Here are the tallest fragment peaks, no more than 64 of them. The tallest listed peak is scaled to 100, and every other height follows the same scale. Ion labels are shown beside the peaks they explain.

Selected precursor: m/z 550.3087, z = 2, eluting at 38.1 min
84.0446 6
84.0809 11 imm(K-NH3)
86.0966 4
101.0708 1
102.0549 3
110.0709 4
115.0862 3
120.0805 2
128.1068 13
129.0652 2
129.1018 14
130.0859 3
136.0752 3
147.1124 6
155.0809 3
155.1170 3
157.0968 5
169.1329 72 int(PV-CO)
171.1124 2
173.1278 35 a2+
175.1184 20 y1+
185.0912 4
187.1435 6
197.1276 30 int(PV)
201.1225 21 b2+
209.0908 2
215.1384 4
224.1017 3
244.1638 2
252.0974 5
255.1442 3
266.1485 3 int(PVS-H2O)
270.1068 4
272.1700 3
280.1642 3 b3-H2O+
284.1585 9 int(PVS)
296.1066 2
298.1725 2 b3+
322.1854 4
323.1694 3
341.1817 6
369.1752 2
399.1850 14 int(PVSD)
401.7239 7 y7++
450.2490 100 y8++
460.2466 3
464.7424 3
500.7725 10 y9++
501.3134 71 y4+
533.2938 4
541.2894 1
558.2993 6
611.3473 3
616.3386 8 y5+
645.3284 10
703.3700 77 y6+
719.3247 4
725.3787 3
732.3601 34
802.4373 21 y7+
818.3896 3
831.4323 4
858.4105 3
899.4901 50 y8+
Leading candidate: VTPVSDPTKR (confidence 99%)
Molecular formula: C47H82N14O16
Monoisotopic mass: 1098.6033 Da
Precursor mass error: -0.4 ppm
Cleavages seen: 7 of 9
Protein: Ig-like domain-containing protein (LOC715954, A0A1D5RDA7)
Species: Macaca mulatta
Neutral mass: 1098.603 Da

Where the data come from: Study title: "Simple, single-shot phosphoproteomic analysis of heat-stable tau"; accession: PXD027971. The study covers Macaca mulatta and Rattus norvegicus. Peptides were produced with trypsin as the protease. Instrument | Q Exactive.